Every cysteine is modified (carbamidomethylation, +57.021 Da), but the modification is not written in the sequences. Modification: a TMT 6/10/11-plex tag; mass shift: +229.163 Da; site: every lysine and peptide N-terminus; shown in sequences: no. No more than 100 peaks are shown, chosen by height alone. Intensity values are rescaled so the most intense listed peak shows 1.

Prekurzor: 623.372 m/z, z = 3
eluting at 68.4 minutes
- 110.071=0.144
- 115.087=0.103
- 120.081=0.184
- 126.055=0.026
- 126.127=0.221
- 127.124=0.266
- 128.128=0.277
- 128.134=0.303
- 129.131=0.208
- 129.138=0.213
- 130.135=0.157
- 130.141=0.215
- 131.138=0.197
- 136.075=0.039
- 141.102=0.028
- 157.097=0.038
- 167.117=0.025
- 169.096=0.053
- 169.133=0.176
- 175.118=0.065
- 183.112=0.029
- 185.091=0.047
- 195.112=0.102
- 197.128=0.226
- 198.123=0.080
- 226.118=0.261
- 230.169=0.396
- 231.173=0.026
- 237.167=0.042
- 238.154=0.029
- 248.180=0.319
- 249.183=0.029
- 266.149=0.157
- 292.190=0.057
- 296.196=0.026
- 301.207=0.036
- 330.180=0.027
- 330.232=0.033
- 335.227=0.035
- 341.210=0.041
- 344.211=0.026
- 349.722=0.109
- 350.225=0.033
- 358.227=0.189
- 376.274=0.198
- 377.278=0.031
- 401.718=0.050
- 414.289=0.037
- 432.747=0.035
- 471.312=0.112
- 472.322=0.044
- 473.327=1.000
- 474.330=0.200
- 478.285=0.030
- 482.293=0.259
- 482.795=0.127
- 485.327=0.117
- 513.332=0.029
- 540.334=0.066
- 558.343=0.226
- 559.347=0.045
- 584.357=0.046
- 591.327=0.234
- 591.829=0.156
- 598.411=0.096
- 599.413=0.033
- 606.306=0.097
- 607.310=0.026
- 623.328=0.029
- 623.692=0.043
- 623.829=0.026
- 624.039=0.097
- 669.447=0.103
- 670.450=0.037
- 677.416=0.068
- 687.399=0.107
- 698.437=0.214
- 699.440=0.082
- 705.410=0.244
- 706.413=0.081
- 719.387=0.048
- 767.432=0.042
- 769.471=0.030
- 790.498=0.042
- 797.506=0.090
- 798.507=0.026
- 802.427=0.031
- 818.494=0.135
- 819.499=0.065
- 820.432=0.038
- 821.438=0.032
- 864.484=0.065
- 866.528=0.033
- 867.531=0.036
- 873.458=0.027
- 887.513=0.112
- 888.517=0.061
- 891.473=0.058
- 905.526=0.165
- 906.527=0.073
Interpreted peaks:
376.27 → y1 +K
473.33 → y2 +P
237.17 → y2²⁺
698.44 → y4 +PQ
349.72 → y4²⁺
769.47 → y5 +A
866.53 → y6 +P
482.29 → y7²⁺ +P
358.23 → b1 +Q
471.31 → b2 +L
558.34 → b3 +S
705.41 → b4 +F
818.49 → b5 +I
905.53 → b6 +S
584.36 → y3-NH3
341.21 → y4-NH3²⁺
540.33 → b3-H2O
687.40 → b4-H2O
887.51 → b6-H2O
330.23 → a1
677.42 → a4
790.50 → a5
141.10 → PA-CO internal
157.10 → SP-CO internal
167.12 → PP-CO internal
169.10 → PA internal
185.09 → SP internal
195.11 → PP internal
198.12 → PQ-CO internal
226.12 → PQ internal
266.15 → PPA internal
120.08 → imm. F
230.17 → intact tag
126.13 → reporter
127.12 → reporter
128.13 → reporter
128.13 → reporter
129.13 → reporter
129.14 → reporter
130.14 → reporter
130.14 → reporter
131.14 → reporter
231.17 → intact tag M+1
350.23 → y4²⁺ M+1
377.28 → y1 M+1
474.33 → y2 M+1
482.80 → y7²⁺ M+1
559.35 → b3 M+1
699.44 → y4 M+1
706.41 → b4 M+1
819.50 → b5 M+1
867.53 → y6 M+1
888.52 → b6-H2O M+1
906.53 → b6 M+1
Candidates, best first:
1) QLSFISPPAPQPK - very high, 99%
Mods: only the fixed ones
Calculated mass: 1867.0973 Da
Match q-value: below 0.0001
Protein match: U4/U6 small nuclear ribonucleoprotein Prp3 (Prpf3, Q922U1)
Position in protein: 159-171
Taxon: Mus musculus

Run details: Organism of origin: Mus musculus. Sample conditions: material: CD4+ T cell blasts; extract: streptavidin affinity purification; mixed: p110δ-AviTag vs control pull-down, unstimulated vs TCR-stimulated. Protease used: trypsin. MS/MS on Q Exactive Plus, fragmentation by HCD.